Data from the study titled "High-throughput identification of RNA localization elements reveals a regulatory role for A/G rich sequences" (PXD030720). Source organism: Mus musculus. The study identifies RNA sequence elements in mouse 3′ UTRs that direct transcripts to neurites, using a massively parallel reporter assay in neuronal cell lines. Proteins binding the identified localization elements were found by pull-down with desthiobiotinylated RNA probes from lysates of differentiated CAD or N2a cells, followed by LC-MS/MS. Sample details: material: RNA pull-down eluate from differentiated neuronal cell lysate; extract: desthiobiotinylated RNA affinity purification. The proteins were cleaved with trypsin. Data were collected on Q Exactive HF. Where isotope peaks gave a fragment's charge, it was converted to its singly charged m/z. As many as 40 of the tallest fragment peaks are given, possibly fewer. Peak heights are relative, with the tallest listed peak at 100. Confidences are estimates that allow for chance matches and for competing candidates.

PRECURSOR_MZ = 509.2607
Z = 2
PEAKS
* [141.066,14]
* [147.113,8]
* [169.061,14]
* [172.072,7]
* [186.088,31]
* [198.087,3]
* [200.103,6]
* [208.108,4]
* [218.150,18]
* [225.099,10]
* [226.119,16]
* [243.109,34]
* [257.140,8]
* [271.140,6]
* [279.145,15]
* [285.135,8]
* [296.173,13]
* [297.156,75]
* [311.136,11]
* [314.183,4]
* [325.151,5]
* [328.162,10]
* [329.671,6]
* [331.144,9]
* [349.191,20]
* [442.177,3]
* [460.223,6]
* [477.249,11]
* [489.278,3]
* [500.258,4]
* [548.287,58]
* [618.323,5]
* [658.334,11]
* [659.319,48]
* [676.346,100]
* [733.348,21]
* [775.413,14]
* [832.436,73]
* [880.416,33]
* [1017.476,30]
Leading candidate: ANGVQAQMAK
Confidence: high, 99%
PTMs: none | Molecular formula: C41H72N14O14S | Calculated mass: 1016.5073 Da | Bond coverage: 8 of 9 | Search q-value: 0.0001 | Residues whose order the peaks leave open: A1-N2
Fragment ions:
y1: 147.113
y2: 218.150
y3: 349.191
y4: 477.249
y5: 548.287
y6: 676.346
y7: 775.413
y8: 832.436
b2: 186.088
b3: 243.109
y4-NH3: 460.223
y6-NH3: 659.319
b2-NH3: 169.061
b3-H2O: 225.099
b4-NH3: 325.151
prec-H2O²⁺: 500.258
int(NG): 172.072
int(QA): 200.103
int(NGV): 271.140
int(QAQ): 328.162
int(AQM): 331.144